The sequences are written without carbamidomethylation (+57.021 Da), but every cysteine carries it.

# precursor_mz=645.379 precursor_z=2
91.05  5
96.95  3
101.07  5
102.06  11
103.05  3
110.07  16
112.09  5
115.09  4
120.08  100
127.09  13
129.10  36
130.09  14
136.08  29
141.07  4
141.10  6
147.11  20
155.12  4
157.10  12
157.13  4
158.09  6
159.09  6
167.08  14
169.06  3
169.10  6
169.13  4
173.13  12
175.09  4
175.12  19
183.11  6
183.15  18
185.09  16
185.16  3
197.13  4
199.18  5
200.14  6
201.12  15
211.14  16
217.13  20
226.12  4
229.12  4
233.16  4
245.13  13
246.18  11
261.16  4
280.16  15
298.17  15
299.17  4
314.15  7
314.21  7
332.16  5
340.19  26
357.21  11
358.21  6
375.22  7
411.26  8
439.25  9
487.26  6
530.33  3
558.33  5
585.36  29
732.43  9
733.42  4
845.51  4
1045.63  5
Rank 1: FPSLLFPIEVK
How sure: almost certain
Chemical formula: C65H100N12O15; Calculated monoisotopic mass: 1288.7431 Da; Backbone bonds with an ion: 8 of 10; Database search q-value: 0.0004; Precursor neutral mass: 1288.743 Da; Order taken from the database: F1-P2, P7-I8
Peak annotations: {"102.06": "imm(E)", "120.08": "imm(F)", "129.10": "y1-H2O", "130.09": "y1-NH3", "147.11": "y1", "217.13": "a2", "245.13": "b2", "246.18": "y2", "280.16": "internal-PSL-H2O", "298.17": "internal-PSL", "314.15": "b3-H2O", "314.21": "internal-SLL", "332.16": "b3", "340.19": "internal-PIE", "357.21": "y3-H2O", "358.21": "internal-LFP", "375.22": "y3", "411.26": "internal-PSLL", "439.25": "internal-PIEV", "487.26": "internal-FPIE", "530.33": "a5", "558.33": "b5", "585.36": "y5", "732.43": "y6", "845.51": "y7", "1045.63": "y9"}

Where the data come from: Digestion enzyme: trypsin. MS2 fragmentation method: HCD.